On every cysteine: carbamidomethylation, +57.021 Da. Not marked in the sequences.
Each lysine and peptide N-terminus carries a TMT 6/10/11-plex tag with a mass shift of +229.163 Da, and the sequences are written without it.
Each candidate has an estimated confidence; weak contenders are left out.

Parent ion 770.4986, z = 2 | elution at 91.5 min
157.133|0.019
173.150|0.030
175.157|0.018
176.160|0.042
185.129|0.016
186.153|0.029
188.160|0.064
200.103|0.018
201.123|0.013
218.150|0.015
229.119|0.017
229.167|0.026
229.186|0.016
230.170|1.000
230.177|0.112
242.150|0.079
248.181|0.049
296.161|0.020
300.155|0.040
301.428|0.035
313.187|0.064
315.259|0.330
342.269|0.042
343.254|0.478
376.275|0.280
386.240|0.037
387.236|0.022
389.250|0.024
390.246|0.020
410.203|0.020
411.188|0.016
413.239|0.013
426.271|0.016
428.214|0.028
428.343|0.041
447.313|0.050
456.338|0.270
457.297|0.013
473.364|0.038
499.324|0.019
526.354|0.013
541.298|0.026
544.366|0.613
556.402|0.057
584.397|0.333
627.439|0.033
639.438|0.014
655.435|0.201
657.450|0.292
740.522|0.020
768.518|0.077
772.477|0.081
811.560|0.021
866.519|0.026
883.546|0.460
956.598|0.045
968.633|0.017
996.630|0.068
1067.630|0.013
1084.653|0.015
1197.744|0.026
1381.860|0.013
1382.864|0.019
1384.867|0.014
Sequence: ILQALDLPAK (very strong)
Mods: only the fixed ones
Molecular formula: C66[13C]8H128N14[15N]2O18
Precursor error: +1.6 ppm
Share of listed intensity explained: 87%
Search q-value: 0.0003
Stretches of unproven order: none
Ion assignments:
157.133|0.019 [internal-AL-CO]
173.150|0.030 [n/a]
175.157|0.018 [n/a]
176.160|0.042 [n/a]
185.129|0.016 [internal-AL]
186.153|0.029 [n/a]
188.160|0.064 [n/a]
200.103|0.018 [internal-QA]
201.123|0.013 [internal-LD-CO]
218.150|0.015 [n/a]
229.119|0.017 [internal-LD]
229.167|0.026 [n/a]
229.186|0.016 [n/a]
230.170|1.000 [whole tag]
230.177|0.112 [n/a]
242.150|0.079 [internal-LQ]
248.181|0.049 [n/a]
296.161|0.020 [n/a]
300.155|0.040 [internal-ALD]
301.428|0.035 [n/a]
313.187|0.064 [internal-LQA]
315.259|0.330 [a1]
342.269|0.042 [n/a]
343.254|0.478 [b1]
376.275|0.280 [y1]
386.240|0.037 [n/a]
387.236|0.022 [n/a]
389.250|0.024 [n/a]
390.246|0.020 [n/a]
410.203|0.020 [n/a]
411.188|0.016 [n/a]
413.239|0.013 [internal-ALDL]
426.271|0.016 [internal-LQAL]
428.214|0.028 [internal-QALD]
428.343|0.041 [a2]
447.313|0.050 [y2]
456.338|0.270 [b2]
457.297|0.013 [n/a]
473.364|0.038 [n/a]
499.324|0.019 [n/a]
526.354|0.013 [y3-H2O]
541.298|0.026 [n/a]
544.366|0.613 [y3]
556.402|0.057 [a3]
584.397|0.333 [b3]
627.439|0.033 [a4]
639.438|0.014 [y4-H2O]
655.435|0.201 [b4]
657.450|0.292 [y4]
740.522|0.020 [a5]
768.518|0.077 [b5]
772.477|0.081 [y5]
811.560|0.021 [n/a]
866.519|0.026 [b6-NH3]
883.546|0.460 [b6]
956.598|0.045 [y7]
968.633|0.017 [a7]
996.630|0.068 [b7]
1067.630|0.013 [y8-NH3]
1084.653|0.015 [y8]
1197.744|0.026 [y9]
1381.860|0.013 [n/a]
1382.864|0.019 [n/a]
1384.867|0.014 [n/a]

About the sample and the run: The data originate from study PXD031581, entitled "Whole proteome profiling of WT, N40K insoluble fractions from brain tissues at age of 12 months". The sample was obtained from Mus musculus. Experimental condition: run type: fraction series; material: hippocampus; time: 12 months of age; extract: RIPA-insoluble fraction (8 M urea, 2% SDS); tmt mix: wild type and N40K transgenic; fraction: 32. Digestion protease: trypsin. Spectra from Q Exactive HF, fragmentation method HCD.